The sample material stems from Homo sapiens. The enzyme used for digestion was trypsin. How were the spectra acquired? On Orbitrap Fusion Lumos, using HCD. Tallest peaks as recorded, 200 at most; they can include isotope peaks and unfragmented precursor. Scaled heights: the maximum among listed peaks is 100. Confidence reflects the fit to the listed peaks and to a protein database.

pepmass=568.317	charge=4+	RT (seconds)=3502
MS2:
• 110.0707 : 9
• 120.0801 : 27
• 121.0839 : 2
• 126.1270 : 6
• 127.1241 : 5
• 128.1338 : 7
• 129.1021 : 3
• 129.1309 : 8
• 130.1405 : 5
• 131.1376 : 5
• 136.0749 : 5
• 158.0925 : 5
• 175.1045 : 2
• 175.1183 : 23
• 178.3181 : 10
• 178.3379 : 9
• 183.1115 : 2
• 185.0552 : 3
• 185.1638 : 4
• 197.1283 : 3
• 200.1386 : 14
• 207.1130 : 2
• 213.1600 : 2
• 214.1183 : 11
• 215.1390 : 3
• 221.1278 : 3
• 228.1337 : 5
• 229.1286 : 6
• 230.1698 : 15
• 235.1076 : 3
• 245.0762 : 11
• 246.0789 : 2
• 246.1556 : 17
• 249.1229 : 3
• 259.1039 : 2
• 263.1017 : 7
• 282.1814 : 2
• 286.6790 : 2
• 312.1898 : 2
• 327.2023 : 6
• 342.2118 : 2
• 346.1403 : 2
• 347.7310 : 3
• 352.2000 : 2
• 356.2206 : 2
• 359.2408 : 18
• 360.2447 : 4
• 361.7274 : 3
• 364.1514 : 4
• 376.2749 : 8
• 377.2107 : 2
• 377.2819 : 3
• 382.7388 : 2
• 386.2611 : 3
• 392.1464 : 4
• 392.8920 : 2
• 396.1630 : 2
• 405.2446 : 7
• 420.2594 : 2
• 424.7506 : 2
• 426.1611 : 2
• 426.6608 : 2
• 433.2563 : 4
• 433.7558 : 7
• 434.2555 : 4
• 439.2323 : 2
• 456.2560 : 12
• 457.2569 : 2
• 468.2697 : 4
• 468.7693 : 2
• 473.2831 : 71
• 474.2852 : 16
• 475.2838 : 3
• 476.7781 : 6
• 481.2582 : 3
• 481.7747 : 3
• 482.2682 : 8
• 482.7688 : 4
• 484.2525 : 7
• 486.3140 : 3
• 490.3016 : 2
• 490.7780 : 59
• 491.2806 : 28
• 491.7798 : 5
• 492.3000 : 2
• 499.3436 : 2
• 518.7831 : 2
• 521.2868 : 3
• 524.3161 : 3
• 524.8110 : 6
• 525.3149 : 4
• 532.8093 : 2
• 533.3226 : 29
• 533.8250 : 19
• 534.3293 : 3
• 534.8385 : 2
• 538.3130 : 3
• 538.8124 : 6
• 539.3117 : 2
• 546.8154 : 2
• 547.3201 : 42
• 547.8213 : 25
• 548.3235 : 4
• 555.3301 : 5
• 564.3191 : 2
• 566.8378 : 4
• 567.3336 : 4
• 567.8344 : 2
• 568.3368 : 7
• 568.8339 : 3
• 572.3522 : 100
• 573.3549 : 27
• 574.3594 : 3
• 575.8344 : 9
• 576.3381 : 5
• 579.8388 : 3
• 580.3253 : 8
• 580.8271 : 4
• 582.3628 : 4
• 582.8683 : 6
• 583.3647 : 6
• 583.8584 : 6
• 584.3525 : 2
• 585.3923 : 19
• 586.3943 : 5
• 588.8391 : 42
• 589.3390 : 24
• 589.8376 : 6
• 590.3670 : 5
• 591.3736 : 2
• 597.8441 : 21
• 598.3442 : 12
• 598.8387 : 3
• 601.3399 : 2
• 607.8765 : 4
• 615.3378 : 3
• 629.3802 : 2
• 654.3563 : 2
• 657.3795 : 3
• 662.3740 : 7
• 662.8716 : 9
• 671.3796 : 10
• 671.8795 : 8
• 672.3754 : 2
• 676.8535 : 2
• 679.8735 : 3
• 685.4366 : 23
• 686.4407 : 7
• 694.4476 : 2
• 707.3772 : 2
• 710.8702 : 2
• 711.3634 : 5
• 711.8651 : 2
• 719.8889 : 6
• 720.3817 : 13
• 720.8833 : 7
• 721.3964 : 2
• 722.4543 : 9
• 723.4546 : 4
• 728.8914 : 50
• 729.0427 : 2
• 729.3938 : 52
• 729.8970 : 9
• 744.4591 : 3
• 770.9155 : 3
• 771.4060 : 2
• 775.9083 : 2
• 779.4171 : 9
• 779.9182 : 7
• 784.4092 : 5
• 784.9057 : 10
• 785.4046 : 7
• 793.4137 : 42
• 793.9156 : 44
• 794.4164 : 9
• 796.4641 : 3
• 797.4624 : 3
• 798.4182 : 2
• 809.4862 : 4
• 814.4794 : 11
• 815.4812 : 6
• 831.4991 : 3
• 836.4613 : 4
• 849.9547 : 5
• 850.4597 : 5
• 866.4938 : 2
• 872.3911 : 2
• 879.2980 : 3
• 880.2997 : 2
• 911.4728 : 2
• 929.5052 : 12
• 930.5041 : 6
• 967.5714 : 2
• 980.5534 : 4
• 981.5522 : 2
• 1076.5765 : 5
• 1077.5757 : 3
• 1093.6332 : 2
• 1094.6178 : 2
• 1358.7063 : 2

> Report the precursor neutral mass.
Multiplying (m/z − 1.00728) by 4 gives a neutral mass of 2269.239 Da.

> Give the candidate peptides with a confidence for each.
NIK(tmt)HSGNITFDEIVNIAR, probability 99%

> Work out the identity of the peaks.
110.0707 -> H immonium, 120.0801 -> F immonium, 121.0839 -> F immonium isotope, 126.1270 -> tag reporter, 127.1241 -> tag reporter, 128.1338 -> tag reporter, 129.1309 -> tag reporter, 130.1405 -> tag reporter, 131.1376 -> tag reporter, 158.0925 -> y1-17, 175.1183 -> y1, 185.1638 -> IV-28 internal, 197.1283 -> IT-18 internal, 200.1386 -> a2, 213.1600 -> IV internal, 214.1183 -> VN internal, 215.1390 -> IT internal, 221.1278 -> TF-28 internal, 228.1337 -> b2, 229.1286 -> y2-17, 230.1698 -> whole tag, 235.1076 -> FD-28 internal, 245.0762 -> DE internal, 246.0789 -> DE internal isotope, 246.1556 -> y2, 249.1229 -> TF internal, 259.1039 -> SGN internal, 263.1017 -> FD internal, 286.6790 -> y5^2, 327.2023 -> IVN internal, 342.2118 -> y3-17, 346.1403 -> TFD-18 internal, 359.2408 -> y3, 360.2447 -> y3 isotope, 361.7274 -> b4^2, 364.1514 -> TFD internal, 392.1464 -> FDE internal, 396.1630 -> HSGN internal, 405.2446 -> b5^2, 424.7506 -> b6-18^2, 433.7558 -> b6^2, 434.2555 -> b6^2 isotope, 456.2560 -> y4-17, 457.2569 -> y4-17 isotope, 473.2831 -> y4, 474.2852 -> y4 isotope, 481.7747 -> b7-18^2, 482.2682 -> b7-17^2, 482.7688 -> b7-17^2 isotope, 490.7780 -> b7^2, 491.2806 -> b7^2 isotope, 491.7798 -> b7^2 2nd isotope, 538.3130 -> b8-18^2, 538.8124 -> b8-17^2, 539.3117 -> b8-17^2 isotope, 547.3201 -> b8^2, 547.8213 -> b8^2 isotope, 548.3235 -> b8^2 2nd isotope, 555.3301 -> y5-17, 572.3522 -> y5, 573.3549 -> y5 isotope, 574.3594 -> y5 2nd isotope, 585.3923 -> b3, 586.3943 -> b3 isotope, 588.8391 -> b9-18^2, 589.3390 -> b9-18^2 isotope, 589.8376 -> b9-18^2 2nd isotope, 597.8441 -> b9^2, 598.3442 -> b9^2 isotope, 662.3740 -> b10-18^2, 662.8716 -> b10-17^2, 671.3796 -> b10^2, 671.8795 -> b10^2 isotope, 672.3754 -> b10^2 2nd isotope, 685.4366 -> y6, 686.4407 -> y6 isotope, 719.8889 -> b11-18^2, 720.3817 -> b11-17^2, 720.8833 -> b11-17^2 isotope, 722.4543 -> b4, 723.4546 -> b4 isotope, 728.8914 -> b11^2, 729.3938 -> b11^2 isotope, 729.8970 -> b11^2 2nd isotope, 784.4092 -> b12-18^2, 784.9057 -> b12-17^2, 785.4046 -> b12-17^2 isotope, 793.4137 -> b12^2, 793.9156 -> b12^2 isotope, 794.4164 -> b12^2 2nd isotope, 796.4641 -> y7-18, 797.4624 -> y7-18 isotope, 809.4862 -> b5, 814.4794 -> y7, 815.4812 -> y7 isotope, 849.9547 -> b13^2, 850.4597 -> b13^2 isotope, 929.5052 -> y8, 930.5041 -> y8 isotope, 980.5534 -> b7, 981.5522 -> b7 isotope, 1076.5765 -> y9, 1077.5757 -> y9 isotope, 1093.6332 -> b8

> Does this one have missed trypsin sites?
After K3; 1 in total.

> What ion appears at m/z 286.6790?
m/z 286.6790 is y5^2: the last 5 residues (VNIAR), charge 2+.

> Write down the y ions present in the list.
y1, y2, y3, y4, y5, y6, y7, y8 and y9.

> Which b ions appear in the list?
b2, b3, b4, b5, b6, b7, b8, b9, b10, b11, b12 and b13.